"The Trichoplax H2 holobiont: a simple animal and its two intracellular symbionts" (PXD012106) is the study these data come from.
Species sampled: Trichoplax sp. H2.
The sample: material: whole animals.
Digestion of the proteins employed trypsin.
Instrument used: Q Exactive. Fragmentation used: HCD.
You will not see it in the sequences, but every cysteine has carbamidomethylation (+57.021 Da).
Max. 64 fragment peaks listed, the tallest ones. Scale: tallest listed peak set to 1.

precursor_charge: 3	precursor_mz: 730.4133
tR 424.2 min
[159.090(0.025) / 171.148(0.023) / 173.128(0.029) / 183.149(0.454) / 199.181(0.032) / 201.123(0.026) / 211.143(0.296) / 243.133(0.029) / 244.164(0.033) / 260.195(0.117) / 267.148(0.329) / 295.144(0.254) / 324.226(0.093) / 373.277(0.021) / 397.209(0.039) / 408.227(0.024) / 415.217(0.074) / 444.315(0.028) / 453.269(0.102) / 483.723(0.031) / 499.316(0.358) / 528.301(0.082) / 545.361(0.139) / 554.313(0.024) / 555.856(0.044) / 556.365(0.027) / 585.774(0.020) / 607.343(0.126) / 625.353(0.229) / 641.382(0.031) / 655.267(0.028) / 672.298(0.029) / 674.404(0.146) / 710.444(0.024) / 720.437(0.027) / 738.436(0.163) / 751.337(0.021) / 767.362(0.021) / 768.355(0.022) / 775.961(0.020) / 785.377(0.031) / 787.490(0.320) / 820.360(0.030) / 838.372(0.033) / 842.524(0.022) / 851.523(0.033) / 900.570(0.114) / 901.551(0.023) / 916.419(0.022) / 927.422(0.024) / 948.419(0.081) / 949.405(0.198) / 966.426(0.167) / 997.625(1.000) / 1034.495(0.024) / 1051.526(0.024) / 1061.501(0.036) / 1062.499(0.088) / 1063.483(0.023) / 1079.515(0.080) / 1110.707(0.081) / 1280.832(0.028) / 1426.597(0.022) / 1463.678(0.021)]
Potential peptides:
- FFIGDGNSAGILPIIETAILK (confidence 99%)
Explained intensity: 80%; Measured neutral mass: 2188.218 Da
Matched peaks:
  997.625 y9
  183.149 int(LP-CO)
  499.316 y9++
  267.148 a2
  787.490 y7
  211.143 int(LP)
  295.144 b2
  625.353 int(PIIETA)
  949.405 b10-NH3
  966.426 b10
  674.404 y6
  545.361 y5
  260.195 y2
  900.570 y8
  453.269 int(PIIE)
  324.226 int(ILP)
  1110.707 y10
  948.419 b10-H2O
  1079.515 b11
  415.217 int(IETA)
  555.856 y10++
  1061.501 b11-H2O
  838.372 b8
  820.360 b8-H2O
  243.133 int(IE)
  444.315 y4
  408.227 b3
  554.313 int(PIIET)
  373.277 y3
  751.337 b7